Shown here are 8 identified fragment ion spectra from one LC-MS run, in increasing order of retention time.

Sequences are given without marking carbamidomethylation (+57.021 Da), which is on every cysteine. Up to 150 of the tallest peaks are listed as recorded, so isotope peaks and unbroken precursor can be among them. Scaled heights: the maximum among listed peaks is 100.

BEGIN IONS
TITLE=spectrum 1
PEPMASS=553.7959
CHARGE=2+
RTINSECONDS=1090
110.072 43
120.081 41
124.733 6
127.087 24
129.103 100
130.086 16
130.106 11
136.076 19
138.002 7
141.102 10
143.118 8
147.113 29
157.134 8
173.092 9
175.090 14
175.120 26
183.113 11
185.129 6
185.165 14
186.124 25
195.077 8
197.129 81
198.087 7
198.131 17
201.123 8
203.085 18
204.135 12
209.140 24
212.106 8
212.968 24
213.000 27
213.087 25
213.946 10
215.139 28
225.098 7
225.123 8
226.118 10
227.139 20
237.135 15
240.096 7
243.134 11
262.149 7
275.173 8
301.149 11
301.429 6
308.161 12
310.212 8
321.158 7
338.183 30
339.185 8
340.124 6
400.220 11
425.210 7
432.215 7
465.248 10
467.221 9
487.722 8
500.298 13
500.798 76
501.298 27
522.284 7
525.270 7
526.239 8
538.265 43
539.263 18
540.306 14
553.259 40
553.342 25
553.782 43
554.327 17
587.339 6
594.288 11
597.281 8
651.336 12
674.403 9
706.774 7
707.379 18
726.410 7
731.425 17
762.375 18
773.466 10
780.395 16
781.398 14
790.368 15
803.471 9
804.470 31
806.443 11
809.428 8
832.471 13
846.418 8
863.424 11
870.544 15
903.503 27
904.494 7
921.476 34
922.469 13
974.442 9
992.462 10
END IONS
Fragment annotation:
- y1 +K, 147.113
- y4 +FGN, 465.248
- y5 +E, 594.288
- y6 +I, 707.379
- y7 +V, 806.443
- y8 +D, 921.476
- b2 +GK, 186.124
- b3 +D, 301.149
- b4 +V, 400.220
- y1-18, 129.103
- y1-17, 130.086
- immonium F, 120.081
- y1-18 iso1, 130.106
Match: GKDVIEFGNK (0.99)

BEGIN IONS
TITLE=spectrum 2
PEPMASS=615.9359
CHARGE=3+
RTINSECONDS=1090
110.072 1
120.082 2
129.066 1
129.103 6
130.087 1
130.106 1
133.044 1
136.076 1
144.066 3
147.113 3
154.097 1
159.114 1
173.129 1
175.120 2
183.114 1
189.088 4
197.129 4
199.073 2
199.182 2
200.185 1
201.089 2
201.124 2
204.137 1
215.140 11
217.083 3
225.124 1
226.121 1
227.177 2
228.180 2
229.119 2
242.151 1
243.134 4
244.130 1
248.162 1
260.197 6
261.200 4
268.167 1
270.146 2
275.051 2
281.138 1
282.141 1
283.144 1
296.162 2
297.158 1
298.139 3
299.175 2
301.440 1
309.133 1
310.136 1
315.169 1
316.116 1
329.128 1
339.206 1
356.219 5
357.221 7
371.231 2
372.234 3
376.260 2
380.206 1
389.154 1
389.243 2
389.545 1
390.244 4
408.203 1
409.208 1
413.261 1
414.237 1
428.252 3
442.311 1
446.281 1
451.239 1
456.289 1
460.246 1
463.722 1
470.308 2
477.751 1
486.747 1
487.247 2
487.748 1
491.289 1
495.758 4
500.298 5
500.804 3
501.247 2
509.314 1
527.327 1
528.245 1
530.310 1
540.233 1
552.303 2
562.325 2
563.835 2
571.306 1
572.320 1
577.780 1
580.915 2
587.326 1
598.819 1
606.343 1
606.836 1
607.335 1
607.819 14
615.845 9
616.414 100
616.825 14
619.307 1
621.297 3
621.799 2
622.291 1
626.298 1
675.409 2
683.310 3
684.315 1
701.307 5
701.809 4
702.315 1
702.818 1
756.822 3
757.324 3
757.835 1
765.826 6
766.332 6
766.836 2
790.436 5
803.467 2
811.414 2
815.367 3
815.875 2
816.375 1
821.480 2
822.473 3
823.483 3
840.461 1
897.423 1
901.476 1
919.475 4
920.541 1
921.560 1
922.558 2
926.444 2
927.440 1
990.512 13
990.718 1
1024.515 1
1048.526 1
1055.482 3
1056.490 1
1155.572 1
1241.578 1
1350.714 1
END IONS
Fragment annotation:
- y1 +R, 175.120
- y5, 626.298
- y6 +G, 683.310
- y7 +K, 811.414
- y8 +D, 926.444
- y8^2, 463.722
- y9 +E, 1055.482
- y9^2, 528.245
- y10^2 +V, 577.780
- y11 +S, 1241.578
- y11^2, 621.297
- y12^2 +C, 701.307
- y13^2 +E, 765.826
- y14^2 +V, 815.367
- b2 +DT, 217.083
- y13-18^2, 756.822
- y13-17^2, 757.324
- b2-18, 199.073
- b3-18, 298.139
- a2, 189.088
- int. VEC, 389.154
- immonium C(cam), 133.044
- immonium Y, 136.076
- y11^2 iso1, 621.799
- y6 iso1, 684.315
- y12^2 iso1, 701.809
- y12^2 iso2, 702.315
- y12^2 iso3, 702.818
- y13^2 iso1, 766.332
- y13^2 iso2, 766.836
- y14^2 iso1, 815.875
- y14^2 iso2, 816.375
- y8 iso1, 927.440
- y9 iso1, 1056.490
Match: DTVECSVEDKGNSSYR (0.99)

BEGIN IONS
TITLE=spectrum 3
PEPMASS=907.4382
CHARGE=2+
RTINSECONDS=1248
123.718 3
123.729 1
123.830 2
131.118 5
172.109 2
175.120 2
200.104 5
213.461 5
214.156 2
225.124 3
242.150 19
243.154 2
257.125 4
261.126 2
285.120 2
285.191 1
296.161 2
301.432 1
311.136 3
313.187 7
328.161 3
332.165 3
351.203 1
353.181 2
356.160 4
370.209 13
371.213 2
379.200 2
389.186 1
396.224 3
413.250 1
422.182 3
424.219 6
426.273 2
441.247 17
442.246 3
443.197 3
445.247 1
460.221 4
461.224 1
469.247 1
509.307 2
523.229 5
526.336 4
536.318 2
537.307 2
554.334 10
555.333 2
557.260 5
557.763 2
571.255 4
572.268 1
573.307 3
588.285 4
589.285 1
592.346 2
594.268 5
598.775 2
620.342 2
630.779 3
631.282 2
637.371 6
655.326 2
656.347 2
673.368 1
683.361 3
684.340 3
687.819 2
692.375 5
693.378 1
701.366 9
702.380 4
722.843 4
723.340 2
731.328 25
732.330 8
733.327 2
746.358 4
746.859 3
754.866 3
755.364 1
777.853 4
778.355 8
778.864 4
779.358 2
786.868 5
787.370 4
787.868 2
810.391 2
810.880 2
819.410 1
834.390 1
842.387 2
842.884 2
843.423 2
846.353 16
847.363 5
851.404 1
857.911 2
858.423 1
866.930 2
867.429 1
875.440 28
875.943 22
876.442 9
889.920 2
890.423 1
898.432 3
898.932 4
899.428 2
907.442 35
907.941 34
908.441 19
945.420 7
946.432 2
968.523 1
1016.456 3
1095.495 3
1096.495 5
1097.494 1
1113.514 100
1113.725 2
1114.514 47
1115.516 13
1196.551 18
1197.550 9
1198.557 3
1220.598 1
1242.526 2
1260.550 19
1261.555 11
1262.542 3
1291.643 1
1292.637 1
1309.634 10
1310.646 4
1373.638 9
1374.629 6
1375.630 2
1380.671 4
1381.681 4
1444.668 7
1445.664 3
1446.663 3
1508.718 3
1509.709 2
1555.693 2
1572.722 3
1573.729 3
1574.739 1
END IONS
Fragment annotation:
- y1 +R, 175.120
- y3 +CS, 422.182
- y4 +T, 523.229
- y5 +A, 594.268
- y6 +H, 731.328
- y7 +D, 846.353
- y8 +V, 945.420
- y9 +A, 1016.456
- y10 +P, 1113.514
- y10^2, 557.260
- y11 +M(+15.99), 1260.550
- y11^2, 630.779
- y12 +L, 1373.638
- y13 +A, 1444.668
- y13^2, 722.843
- y14 +Q, 1572.722
- y14^2, 786.868
- b2 +LQ, 242.150
- b3 +Q, 370.209
- b4 +A, 441.247
- b5 +L, 554.334
- b6 +M(+15.99), 701.366
- b9 +PAV, 968.523
- b11 +DH, 1220.598
- b12 +A, 1291.643
- y10-18, 1095.495
- y10-17, 1096.495
- y11-64, 1196.551
- y11-18, 1242.526
- y11-64^2, 598.775
- y12-64, 1309.634
- y13-64, 1380.671
- y14-17, 1555.693
- y14-64^2, 754.866
- y14-18^2, 777.853
- y14-17^2, 778.355
- y15-17^2, 842.387
- b2-17, 225.124
- b3-17, 353.181
- b4-17, 424.219
- b5-18, 536.318
- b5-17, 537.307
- b6-64, 637.371
- b6-18, 683.361
- b6-17, 684.340
- a2, 214.156
- a4, 413.250
- a5, 526.336
- a6, 673.368
- precursor-64^2, 875.440
- precursor-18^2, 898.432
- precursor-17^2, 898.932
- precursor^2, 907.442
- int. QA-28, 172.109
- int. QA, 200.104
- int. QQ, 257.125
- int. LM(+15.99), 261.126
- int. QAL, 313.187
- int. QQA, 328.161
- int. ALM(+15.99), 332.165
- int. QALM(+15.99), 460.221
- b2 iso1, 243.154
- b3 iso1, 371.213
- b4 iso1, 442.246
- int. QALM(+15.99) iso1, 461.224
- b5 iso1, 555.333
- y10^2 iso1, 557.763
- y11^2 iso1, 631.282
- y13^2 iso1, 723.340
- y6 iso1, 732.330
- y6 iso2, 733.327
- y14-64^2 iso1, 755.364
- y14-17^2 iso1, 778.864
- y14^2 iso1, 787.370
- y14^2 iso2, 787.868
- y15-17^2 iso1, 842.884
- y7 iso1, 847.363
- precursor-64^2 iso1, 875.943
- precursor-64^2 iso2, 876.442
- precursor-17^2 iso1, 899.428
- precursor^2 iso1, 907.941
- precursor^2 iso2, 908.441
- y10-17 iso1, 1097.494
- y10 iso1, 1114.514
- y10 iso2, 1115.516
- y11-64 iso1, 1197.550
- y11-64 iso2, 1198.557
- y11 iso1, 1261.555
- b12 iso1, 1292.637
- y12-64 iso1, 1310.646
- y13-64 iso1, 1381.681
- y13 iso1, 1445.664
- y13 iso2, 1446.663
- y14 iso1, 1573.729
- y14 iso2, 1574.739
Match: LQQALM(+15.99)PAVDHATCSR (0.99)

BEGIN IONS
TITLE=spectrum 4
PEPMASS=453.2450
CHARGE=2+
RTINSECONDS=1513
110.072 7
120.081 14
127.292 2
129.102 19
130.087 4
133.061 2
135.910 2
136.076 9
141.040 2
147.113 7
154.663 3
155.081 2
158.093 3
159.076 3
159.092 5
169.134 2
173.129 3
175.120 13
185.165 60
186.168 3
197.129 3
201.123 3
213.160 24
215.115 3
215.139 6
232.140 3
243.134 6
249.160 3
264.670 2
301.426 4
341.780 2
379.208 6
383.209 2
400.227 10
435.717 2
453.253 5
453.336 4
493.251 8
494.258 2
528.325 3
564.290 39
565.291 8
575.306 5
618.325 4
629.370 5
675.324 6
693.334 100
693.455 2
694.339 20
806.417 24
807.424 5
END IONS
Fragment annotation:
- y1 +R, 175.120
- y2 +G, 232.140
- y3 +F, 379.208
- y4 +N, 493.251
- y5 +A, 564.290
- y6 +E, 693.334
- y7 +L, 806.417
- b2 +VL, 213.160
- y1-17, 158.093
- y2-17, 215.115
- y6-18, 675.324
- a2, 185.165
- int. LE-28, 215.139
- int. LE, 243.134
- immonium F, 120.081
- a2 iso1, 186.168
- y4 iso1, 494.258
- y5 iso1, 565.291
- y6 iso1, 694.339
- y7 iso1, 807.424
Match: VLEANFGR (0.99)

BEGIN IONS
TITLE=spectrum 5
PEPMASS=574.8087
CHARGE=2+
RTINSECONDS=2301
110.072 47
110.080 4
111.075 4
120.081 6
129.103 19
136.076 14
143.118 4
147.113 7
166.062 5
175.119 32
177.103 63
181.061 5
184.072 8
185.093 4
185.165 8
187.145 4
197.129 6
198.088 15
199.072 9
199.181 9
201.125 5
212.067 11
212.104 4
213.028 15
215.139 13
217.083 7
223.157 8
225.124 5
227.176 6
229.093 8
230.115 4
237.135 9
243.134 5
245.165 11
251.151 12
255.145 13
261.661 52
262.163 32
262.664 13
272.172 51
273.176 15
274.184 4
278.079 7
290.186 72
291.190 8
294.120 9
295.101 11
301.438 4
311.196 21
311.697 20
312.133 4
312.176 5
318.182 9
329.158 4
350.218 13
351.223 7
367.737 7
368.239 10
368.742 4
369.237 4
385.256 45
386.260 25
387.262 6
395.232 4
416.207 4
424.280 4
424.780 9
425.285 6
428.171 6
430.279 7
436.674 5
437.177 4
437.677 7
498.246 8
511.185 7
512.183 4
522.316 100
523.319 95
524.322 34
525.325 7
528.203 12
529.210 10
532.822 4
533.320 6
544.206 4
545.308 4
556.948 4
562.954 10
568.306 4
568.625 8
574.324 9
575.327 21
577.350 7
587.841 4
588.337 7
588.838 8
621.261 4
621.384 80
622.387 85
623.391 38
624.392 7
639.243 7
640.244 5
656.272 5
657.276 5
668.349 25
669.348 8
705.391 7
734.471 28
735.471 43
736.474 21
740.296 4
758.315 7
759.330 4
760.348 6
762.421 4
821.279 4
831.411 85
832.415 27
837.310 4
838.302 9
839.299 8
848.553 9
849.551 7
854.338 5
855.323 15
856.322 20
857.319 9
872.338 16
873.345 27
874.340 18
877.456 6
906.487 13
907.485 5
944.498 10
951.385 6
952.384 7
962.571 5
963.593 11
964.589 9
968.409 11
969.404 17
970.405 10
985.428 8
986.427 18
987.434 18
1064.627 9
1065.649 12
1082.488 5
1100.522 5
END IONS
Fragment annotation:
- y1 +R, 175.119
- y2 +V, 274.184
- y4 +GV, 430.279
- y5 +F, 577.350
- y6 +Q, 705.391
- y7 +G, 762.421
- y9 +GS, 906.487
- b2 +EL, 243.134
- b2-18, 225.124
- b8-17, 759.330
- a2, 215.139
- immonium F, 120.081
- y9 iso1, 907.485
Match: ELGSGQFGVVR (0.90)

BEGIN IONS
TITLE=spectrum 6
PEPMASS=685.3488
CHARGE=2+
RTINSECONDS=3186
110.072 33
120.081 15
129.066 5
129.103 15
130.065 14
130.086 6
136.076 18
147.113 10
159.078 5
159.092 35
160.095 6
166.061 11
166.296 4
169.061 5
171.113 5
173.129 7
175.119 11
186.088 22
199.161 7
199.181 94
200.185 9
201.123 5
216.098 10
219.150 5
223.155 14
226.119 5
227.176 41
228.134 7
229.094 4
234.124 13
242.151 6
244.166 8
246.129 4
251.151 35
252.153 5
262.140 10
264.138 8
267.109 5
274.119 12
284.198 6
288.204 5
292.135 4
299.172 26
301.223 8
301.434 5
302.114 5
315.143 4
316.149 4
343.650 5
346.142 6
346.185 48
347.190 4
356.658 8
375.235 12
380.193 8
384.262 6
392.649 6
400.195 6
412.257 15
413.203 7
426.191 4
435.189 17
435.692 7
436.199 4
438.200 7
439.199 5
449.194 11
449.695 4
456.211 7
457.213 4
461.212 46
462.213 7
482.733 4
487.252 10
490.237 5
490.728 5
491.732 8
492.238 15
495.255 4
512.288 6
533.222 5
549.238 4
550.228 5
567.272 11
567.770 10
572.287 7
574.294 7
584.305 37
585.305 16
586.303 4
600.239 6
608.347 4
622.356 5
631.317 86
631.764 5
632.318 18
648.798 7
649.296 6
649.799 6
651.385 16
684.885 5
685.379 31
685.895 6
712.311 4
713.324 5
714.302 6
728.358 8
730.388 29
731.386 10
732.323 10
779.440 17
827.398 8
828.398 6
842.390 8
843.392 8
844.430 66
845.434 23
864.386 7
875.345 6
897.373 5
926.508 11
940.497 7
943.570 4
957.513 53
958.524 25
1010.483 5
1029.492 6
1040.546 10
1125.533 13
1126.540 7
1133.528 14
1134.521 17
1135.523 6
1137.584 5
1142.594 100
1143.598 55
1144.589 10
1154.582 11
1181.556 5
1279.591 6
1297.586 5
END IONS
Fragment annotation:
- y1 +R, 175.119
- y2 +L, 288.204
- y3 +S, 375.235
- y5 +YI, 651.385
- y6 +Q, 779.440
- y7 +F, 926.508
- y8 +N, 1040.546
- y9 +N, 1154.582
- b2 +TN, 216.098
- y9-17, 1137.584
- immonium F, 120.081
- immonium Y, 136.076
Match: TNNNFQYISLR (0.90)

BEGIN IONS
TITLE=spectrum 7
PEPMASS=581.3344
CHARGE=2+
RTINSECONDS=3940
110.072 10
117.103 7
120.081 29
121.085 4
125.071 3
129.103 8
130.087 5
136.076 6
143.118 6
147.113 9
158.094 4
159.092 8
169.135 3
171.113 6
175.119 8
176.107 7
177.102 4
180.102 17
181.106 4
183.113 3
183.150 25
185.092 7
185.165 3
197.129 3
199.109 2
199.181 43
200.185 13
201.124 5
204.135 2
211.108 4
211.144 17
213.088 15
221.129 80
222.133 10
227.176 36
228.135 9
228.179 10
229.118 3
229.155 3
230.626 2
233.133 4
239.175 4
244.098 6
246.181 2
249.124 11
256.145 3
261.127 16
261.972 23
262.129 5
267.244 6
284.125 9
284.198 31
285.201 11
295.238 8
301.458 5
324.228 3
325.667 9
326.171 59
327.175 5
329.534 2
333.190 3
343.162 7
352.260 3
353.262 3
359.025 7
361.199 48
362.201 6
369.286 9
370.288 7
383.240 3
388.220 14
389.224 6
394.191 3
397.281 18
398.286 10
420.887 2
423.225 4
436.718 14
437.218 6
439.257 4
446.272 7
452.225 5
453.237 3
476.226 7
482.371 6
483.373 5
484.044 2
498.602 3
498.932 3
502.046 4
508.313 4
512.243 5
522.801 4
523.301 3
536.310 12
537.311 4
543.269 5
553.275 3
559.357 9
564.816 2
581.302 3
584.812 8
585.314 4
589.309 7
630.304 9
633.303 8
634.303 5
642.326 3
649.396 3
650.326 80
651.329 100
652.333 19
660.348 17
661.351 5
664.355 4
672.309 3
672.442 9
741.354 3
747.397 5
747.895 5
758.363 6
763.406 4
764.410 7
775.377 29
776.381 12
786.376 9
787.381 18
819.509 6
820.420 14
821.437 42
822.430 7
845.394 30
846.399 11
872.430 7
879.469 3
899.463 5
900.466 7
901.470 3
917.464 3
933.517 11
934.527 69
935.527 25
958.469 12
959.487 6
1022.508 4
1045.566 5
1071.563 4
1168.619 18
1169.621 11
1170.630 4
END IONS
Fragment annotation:
- y1 +R, 175.119
- y3 +AS, 333.190
- y4 +L, 446.272
- y5 +L, 559.357
- y6 +I, 672.442
- y7 +F, 819.509
- y8 +D, 934.527
- b2 +VQ, 228.135
- b3 +D, 343.162
- y1-17, 158.094
- y9-17, 1045.566
- y9-18^2, 522.801
- b2-17, 211.108
- immonium F, 120.081
- immonium F iso1, 121.085
- y9-18^2 iso1, 523.301
- y8 iso1, 935.527
Match: VQDFILLASR (0.90)

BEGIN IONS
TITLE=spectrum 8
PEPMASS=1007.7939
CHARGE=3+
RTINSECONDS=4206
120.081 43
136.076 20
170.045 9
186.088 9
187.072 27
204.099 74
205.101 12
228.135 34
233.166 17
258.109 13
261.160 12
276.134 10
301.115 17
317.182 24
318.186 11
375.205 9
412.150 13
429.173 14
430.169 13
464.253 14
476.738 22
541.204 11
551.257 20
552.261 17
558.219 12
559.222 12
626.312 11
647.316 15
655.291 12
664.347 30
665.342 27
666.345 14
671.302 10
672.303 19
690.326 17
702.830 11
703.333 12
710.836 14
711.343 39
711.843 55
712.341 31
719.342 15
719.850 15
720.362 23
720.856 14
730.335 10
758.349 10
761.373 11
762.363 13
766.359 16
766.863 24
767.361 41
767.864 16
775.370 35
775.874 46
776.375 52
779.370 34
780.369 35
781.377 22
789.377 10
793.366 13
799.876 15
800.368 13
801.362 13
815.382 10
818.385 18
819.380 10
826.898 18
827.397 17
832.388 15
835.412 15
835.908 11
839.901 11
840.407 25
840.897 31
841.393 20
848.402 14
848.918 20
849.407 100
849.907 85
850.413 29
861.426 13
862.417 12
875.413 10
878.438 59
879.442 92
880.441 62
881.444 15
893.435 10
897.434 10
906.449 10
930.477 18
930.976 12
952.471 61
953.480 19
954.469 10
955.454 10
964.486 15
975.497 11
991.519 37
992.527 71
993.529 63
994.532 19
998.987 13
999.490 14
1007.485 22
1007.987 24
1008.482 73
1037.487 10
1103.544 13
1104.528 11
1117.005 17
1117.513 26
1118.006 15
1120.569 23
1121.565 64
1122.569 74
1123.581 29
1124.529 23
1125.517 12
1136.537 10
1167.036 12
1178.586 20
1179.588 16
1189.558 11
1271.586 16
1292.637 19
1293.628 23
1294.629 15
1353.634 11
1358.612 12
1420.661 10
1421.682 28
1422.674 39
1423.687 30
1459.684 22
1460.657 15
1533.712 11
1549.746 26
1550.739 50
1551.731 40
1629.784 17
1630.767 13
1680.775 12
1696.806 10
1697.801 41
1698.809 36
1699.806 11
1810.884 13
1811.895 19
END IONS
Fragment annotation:
- y8, 952.471
- y8^2, 476.738
- y10 +GD, 1124.529
- y11 +F, 1271.586
- y12 +S, 1358.612
- y13 +T, 1459.684
- y13^2, 730.335
- y15 +GI, 1629.784
- y15^2, 815.382
- y21^2, 1117.005
- b8, 789.377
- y12-17^2, 671.302
- y28-18^2, 1420.661
- b6-18, 559.222
- b7-18, 672.303
- immonium F, 120.081
- immonium Y, 136.076
- y8 iso1, 953.480
- y21^2 iso1, 1117.513
- y21^2 iso2, 1118.006
Match: YDSGGPLVCGDTAVGITSFGDPHLCNSPK (0.90)

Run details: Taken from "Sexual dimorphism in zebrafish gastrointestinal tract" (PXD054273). In terms of species, the sample is from Danio rerio. Sample details: material: gastrointestinal tract. Digestion was done with trypsin. The instrument in this experiment was Q Exactive HF; ions were fragmented by HCD.